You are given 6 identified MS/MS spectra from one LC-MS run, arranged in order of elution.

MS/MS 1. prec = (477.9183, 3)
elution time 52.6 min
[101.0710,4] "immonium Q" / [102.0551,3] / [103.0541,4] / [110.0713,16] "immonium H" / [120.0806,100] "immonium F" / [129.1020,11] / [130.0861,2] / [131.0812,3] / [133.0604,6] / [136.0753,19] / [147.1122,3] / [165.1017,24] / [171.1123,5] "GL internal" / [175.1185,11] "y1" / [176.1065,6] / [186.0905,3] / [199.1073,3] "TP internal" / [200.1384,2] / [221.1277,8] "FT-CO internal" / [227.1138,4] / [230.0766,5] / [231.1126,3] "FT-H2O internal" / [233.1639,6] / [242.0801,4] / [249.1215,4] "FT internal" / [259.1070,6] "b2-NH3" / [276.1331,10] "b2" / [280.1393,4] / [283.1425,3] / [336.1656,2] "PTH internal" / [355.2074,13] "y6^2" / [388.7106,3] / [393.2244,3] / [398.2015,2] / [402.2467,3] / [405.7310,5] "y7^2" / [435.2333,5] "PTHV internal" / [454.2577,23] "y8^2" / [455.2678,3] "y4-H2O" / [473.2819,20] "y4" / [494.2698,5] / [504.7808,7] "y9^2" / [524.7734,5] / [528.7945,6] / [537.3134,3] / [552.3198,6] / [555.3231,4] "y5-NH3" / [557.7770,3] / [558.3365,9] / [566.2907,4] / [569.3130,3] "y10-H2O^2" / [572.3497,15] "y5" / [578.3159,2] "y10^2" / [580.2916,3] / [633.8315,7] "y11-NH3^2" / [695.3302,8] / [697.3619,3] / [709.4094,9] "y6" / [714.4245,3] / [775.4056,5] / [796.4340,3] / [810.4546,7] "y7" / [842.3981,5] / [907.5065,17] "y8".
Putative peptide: FQFTPTHVGLQR picked at isotope +1, 85%; or another sequence or form, 15%

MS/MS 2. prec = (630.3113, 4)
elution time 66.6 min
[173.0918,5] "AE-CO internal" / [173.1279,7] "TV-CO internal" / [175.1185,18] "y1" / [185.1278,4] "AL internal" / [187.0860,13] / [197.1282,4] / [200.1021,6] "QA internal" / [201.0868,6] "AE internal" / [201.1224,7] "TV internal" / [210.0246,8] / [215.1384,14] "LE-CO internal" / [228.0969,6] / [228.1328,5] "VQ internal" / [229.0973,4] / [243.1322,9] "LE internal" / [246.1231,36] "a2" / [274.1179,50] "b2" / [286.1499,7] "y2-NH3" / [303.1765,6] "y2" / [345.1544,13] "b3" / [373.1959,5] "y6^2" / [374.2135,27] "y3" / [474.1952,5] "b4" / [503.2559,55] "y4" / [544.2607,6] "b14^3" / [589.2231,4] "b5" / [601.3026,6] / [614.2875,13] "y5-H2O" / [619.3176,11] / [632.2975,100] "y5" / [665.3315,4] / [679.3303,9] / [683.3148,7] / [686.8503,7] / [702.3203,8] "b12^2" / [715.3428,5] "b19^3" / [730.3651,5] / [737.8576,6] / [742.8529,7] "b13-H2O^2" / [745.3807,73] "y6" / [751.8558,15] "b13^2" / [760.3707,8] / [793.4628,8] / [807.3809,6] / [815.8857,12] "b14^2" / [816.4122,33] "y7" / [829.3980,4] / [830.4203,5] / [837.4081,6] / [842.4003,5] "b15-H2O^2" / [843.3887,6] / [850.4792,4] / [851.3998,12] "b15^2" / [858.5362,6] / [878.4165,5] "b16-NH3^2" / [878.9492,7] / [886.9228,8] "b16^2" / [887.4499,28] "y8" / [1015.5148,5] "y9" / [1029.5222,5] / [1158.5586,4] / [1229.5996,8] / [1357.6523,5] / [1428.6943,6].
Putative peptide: SWAEDEKQKAETVQAALEEAQR picked at isotope +1, 90%

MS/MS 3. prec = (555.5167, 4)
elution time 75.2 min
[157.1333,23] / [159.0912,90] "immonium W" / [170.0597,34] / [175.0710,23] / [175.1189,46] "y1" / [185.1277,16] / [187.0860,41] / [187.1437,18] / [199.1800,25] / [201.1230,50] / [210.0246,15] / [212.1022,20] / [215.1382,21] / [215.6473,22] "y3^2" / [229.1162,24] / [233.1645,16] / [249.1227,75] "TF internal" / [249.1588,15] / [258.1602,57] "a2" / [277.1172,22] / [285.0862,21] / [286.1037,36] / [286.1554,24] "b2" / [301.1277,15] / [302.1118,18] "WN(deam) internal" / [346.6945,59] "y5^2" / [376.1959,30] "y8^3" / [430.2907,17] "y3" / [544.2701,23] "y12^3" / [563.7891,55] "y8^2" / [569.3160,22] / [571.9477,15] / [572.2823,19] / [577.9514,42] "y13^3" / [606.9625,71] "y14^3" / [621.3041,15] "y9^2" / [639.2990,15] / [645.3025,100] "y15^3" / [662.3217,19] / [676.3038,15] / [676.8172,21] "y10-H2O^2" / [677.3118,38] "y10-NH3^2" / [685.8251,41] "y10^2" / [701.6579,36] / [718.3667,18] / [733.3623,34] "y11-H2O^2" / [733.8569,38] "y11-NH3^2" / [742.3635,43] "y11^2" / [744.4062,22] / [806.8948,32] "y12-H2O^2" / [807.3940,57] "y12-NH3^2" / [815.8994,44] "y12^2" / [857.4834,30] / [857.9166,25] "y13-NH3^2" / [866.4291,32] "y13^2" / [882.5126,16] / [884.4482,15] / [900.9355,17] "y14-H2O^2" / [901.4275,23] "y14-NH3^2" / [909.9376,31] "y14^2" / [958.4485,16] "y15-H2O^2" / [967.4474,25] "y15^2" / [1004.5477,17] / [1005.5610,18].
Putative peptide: VWN(deam)STFIEDYRDFDRVR, 98%

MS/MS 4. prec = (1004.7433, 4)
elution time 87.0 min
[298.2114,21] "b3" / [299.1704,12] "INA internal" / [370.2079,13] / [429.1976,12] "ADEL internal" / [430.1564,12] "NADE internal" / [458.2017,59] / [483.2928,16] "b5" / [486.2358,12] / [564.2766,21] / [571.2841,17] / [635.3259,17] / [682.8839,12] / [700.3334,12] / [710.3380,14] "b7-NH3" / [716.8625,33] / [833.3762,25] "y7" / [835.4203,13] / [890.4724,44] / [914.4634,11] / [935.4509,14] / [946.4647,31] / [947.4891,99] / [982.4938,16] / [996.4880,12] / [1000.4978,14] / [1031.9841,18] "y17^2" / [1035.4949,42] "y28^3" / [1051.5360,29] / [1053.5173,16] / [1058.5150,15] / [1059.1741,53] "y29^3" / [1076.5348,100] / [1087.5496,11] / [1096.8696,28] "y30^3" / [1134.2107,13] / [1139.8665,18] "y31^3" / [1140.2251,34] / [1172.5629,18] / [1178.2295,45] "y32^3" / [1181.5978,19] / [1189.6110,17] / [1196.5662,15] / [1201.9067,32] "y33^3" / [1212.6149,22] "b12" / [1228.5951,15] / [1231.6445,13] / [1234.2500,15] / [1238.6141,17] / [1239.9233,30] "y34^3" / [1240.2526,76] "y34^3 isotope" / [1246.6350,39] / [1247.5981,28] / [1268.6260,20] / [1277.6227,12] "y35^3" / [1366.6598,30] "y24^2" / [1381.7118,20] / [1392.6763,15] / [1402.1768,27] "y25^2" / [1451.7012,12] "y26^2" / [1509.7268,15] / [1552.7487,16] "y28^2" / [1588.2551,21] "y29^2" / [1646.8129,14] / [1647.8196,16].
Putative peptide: ALINADELASDVAGAEALLDRHQEHKGEIDAHEDSFK picked at isotope +1, 90%

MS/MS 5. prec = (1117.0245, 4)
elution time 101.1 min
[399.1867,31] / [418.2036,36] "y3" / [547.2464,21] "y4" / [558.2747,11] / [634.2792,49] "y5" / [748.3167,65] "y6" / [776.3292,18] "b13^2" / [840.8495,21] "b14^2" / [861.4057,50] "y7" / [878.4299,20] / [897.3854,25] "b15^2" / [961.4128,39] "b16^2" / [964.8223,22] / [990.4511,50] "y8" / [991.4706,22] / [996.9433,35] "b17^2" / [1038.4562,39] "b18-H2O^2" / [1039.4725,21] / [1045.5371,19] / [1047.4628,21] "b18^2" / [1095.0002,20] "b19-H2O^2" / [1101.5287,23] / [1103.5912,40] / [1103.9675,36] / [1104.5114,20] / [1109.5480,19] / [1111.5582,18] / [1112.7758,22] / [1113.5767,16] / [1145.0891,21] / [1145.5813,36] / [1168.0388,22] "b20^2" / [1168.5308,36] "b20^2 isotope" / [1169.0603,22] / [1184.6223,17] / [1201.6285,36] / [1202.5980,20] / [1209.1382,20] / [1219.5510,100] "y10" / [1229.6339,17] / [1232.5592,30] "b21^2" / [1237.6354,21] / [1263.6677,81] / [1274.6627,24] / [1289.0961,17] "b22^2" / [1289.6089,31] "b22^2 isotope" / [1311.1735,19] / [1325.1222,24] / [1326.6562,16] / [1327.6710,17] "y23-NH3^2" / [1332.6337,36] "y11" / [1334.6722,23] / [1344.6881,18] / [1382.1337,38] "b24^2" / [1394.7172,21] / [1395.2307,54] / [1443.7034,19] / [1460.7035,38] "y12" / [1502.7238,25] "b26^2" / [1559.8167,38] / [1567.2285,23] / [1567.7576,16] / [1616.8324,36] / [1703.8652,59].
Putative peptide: IHQMEENQHSTSEELQATLQELADLQQITQELNSENER picked at isotope +1, 85%; or another sequence or form, 15%

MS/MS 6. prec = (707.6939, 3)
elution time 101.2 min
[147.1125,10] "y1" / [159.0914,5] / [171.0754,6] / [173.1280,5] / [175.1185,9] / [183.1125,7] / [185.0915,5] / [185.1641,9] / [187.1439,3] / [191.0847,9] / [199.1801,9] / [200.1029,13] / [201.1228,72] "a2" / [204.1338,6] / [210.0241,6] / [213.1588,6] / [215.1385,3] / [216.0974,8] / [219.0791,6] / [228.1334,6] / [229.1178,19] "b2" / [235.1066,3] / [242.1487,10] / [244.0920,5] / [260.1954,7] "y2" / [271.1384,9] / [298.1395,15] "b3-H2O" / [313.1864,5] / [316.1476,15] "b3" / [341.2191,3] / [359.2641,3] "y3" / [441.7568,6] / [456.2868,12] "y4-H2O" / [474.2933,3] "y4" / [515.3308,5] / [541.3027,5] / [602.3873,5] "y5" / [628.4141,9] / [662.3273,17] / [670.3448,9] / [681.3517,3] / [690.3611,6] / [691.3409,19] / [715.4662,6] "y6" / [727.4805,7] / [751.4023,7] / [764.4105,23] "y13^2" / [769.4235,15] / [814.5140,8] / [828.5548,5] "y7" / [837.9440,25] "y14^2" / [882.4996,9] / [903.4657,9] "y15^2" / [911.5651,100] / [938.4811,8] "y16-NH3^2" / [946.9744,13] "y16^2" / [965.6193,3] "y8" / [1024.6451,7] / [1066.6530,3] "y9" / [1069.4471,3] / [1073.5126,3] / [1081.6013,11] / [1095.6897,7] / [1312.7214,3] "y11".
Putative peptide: DLSMFSQN(deam)MTHIIKDVIK, 90%; or DLSMFSQ(deam)NMTHIIKDVIK, 10%

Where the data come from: Source species: Homo sapiens. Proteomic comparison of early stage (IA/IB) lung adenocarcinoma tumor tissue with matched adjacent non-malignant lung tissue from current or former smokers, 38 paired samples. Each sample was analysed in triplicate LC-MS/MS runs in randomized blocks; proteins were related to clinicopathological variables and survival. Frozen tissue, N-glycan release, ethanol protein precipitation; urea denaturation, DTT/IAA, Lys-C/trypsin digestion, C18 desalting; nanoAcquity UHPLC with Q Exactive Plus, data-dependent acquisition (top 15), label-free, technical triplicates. Sample details: material: lung tissue; clinical group: adjacent non-malignant lung tissue; method: nanoLC-MS/MS, Q Exactive Plus, data-dependent, label-free. Digested with trypsin. These are HCD spectra.